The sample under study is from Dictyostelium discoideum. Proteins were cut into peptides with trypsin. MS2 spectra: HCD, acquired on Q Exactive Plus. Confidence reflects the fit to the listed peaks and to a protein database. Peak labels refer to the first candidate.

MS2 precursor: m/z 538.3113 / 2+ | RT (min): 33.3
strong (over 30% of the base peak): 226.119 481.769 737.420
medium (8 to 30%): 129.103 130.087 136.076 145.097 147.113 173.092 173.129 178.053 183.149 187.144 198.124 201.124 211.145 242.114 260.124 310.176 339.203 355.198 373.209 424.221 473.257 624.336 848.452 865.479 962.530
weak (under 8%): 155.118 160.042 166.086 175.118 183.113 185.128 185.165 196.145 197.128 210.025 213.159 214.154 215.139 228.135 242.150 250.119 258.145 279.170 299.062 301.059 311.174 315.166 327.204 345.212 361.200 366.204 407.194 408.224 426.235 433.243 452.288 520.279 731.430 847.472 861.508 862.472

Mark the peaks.
ion	m/z
y1 +K	147.11
y2 +Y	310.18
y3 +N	424.22
y5 +SI	624.34
y6 +I	737.42
y7 +Q	865.48
y7²⁺	433.24
y8 +P	962.53
y8²⁺	481.77
b2 +IP	211.15
b3 +Q	339.20
b4 +I	452.29
y1-H2O	129.10
y1-NH3	130.09
y3-NH3	407.19
y4-NH3	520.28
y7-H2O	847.47
y7-NH3	848.45
y8-NH3²⁺	473.26
a2	183.15
int IS-CO	173.13
int IS-H2O	183.11
int PQ-CO	198.12
int IS	201.12
int QI-CO	214.15
int PQ	226.12
int IN	228.14
int QI	242.15
int SIN	315.17
int PQIS	426.24
immonium Y	136.08

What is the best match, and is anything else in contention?
IPQISINYK - 99%

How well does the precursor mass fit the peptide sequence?
Against the calculated m/z of 538.3109, the error is +0.7 ppm.

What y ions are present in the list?
y1, y2, y3, y5, y6, y7 and y8.

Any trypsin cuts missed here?
No missed sites.

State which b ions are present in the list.
b2, b3 and b4.